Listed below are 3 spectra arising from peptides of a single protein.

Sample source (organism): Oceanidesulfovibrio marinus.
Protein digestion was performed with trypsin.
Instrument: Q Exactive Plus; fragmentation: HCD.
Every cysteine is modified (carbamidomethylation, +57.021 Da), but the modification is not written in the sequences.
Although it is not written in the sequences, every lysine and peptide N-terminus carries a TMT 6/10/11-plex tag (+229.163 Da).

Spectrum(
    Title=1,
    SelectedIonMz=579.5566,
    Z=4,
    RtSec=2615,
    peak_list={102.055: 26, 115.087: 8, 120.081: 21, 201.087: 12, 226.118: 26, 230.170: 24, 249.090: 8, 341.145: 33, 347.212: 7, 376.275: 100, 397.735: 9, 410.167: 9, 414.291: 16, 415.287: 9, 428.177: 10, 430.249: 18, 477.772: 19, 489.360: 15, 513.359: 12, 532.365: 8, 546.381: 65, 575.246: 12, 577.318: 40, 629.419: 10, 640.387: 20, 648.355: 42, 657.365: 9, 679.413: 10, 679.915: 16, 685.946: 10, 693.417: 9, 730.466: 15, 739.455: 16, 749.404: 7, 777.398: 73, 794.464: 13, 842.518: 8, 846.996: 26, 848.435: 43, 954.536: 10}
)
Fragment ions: 376.275 (y1 +K), 489.360 (y2 +I), 546.381 (y3 +G), 693.417 (y4 +M(ox)), 347.212 (y4^2), 794.464 (y5 +T), 397.735 (y5^2), 430.249 (b2 +EA), 577.318 (b3 +F), 648.355 (b4 +A), 777.398 (b5 +E), 848.435 (b6 +A), 629.419 (y4-64), 730.466 (y5-64), 749.404 (a5), 201.087 (internal-AE), 226.118 (internal-PQ), 249.090 (internal-TM(ox)), 341.145 (internal-PQD), 428.177 (internal-PQDS), 575.246 (internal-PQDSF), 102.055 (imm. E), 120.081 (imm. F), 230.170 (tag ion)
Peptide: EAFAEAPQDSFVTM(ox)GIK
Match probability: 99%

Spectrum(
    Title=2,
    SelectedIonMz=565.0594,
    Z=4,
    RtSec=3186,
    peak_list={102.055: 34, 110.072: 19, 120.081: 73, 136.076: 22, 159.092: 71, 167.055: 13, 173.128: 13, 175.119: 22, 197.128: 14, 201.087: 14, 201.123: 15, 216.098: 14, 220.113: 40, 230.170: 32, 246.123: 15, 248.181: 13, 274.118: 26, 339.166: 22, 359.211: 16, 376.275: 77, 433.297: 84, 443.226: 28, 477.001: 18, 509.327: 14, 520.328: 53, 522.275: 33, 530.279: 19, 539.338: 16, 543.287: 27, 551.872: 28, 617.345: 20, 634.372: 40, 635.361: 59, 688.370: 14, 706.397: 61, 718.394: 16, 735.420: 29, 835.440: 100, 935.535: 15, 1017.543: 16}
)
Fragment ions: 376.275 (y1 +K), 433.297 (y2 +G), 520.328 (y3 +S), 634.372 (y4 +N), 735.420 (y5 +T), 935.535 (y7 +SL), 359.211 (b1 +E), 522.275 (b2 +Y), 635.361 (b3 +L), 706.397 (b4 +A), 835.440 (b5 +E), 718.394 (y5-17), 617.345 (b3-18), 1017.543 (b7-18), 173.128 (internal-IS-28), 201.087 (internal-AE), 201.123 (internal-IS), 216.098 (internal-TN), 246.123 (internal-SW-28), 274.118 (internal-SW), 102.055 (imm. E), 136.076 (imm. Y), 159.092 (imm. W), 230.170 (tag ion)
Peptide: EYLAEISWTSLTNSGK
Match probability: 99%

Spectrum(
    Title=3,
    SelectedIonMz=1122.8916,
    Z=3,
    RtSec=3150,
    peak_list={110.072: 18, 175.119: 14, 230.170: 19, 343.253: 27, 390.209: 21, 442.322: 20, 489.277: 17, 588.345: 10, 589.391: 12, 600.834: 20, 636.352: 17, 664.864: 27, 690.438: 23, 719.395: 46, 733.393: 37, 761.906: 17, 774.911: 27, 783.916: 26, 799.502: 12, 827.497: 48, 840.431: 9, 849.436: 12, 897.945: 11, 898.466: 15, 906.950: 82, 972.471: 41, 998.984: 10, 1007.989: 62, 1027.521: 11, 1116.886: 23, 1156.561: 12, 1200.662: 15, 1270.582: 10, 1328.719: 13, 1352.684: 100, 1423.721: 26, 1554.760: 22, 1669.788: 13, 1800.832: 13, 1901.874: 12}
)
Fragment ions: 175.119 (y1 +R), 390.209 (y3 +SQ), 489.277 (y4 +V), 588.345 (y5 +V), 1027.521 (y8 +EFY), 1156.561 (y9 +E), 1352.684 (y11 +PV), 1423.721 (y12 +A), 1554.760 (y13 +M), 1669.788 (y14 +D), 1800.832 (y15 +M), 1901.874 (y16 +T), 1270.582 (y22^2), 343.253 (b1 +L), 442.322 (b2 +V), 589.391 (b3 +F), 690.438 (b4 +T), 827.497 (b5 +H), 1200.662 (b8 +PFE), 600.834 (b8^2), 636.352 (b9^2 +A), 1328.719 (b10 +G), 664.864 (b10^2), 733.393 (b11^2 +H), 783.916 (b12^2 +T), 849.436 (b13^2 +M), 906.950 (b14^2 +D), 972.471 (b15^2 +M), 1007.989 (b16^2 +A), 774.911 (b12-18^2), 840.431 (b13-18^2), 897.945 (b14-18^2), 998.984 (b16-18^2), 799.502 (a5), 1116.886 (precursor-18^3), 110.072 (imm. H), 230.170 (tag ion)
Peptide: LVFTHPFEAGHTMDMAPVEEFYVVSQR
Match probability: 99%

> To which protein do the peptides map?
DUF4198 domain-containing protein (DQK91_18590, A0A6P1ZCS2).

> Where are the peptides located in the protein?
LVFTHPFEAGHTMDMAPVEEFYVVSQR (42-68), EYLAEISWTSLTNSGK (81-96), EAFAEAPQDSFVTMGIK (208-224).

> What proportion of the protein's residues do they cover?
Covered residues: 60/273 (22%).